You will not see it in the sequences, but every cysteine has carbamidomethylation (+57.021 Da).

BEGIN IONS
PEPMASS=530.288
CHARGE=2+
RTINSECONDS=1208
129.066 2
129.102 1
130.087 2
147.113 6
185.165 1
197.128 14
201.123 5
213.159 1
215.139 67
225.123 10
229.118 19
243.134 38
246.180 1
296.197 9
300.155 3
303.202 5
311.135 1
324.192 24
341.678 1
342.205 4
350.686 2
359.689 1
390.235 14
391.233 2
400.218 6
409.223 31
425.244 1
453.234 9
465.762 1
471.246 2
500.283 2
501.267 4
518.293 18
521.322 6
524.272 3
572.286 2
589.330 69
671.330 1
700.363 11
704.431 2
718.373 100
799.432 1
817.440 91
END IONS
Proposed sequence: EIVEAQSGVK (high, 99%)
Elemental formula: C45H78N12O17
Monoisotopic mass: 1058.5608 Da
Matched intensity: 93%
Bond coverage: 9 of 9
Neutral mass: 1058.561 Da
Order taken from the database: none
Fragment matches:
129.102	y(1)-H2O+
130.087	y(1)-NH3+
147.113	y(1)+
185.165	IV-CO internal
201.123	VE-CO internal
213.159	IV internal
215.139	a(2)+
225.123	b(2)-H2O+
229.118	VE internal
243.134	b(2)+
246.180	y(2)+
300.155	VEA internal
303.202	y(3)+
324.192	b(3)-H2O+
342.205	b(3)+
350.686	y(7)-H2O++
359.689	y(7)++
390.235	y(4)+
400.218	y(8)-H2O++
409.223	y(8)++
453.234	b(4)-H2O+
465.762	y(9)++
471.246	b(4)+
500.283	y(5)-H2O+
501.267	y(5)-NH3+
518.293	y(5)+
524.272	b(5)-H2O+
589.330	y(6)+
700.363	y(7)-H2O+
718.373	y(7)+
799.432	y(8)-H2O+
817.440	y(8)+

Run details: Experimental condition: run type: standard. Acquired with HCD fragmentation. Origin: chemical peptide synthesis.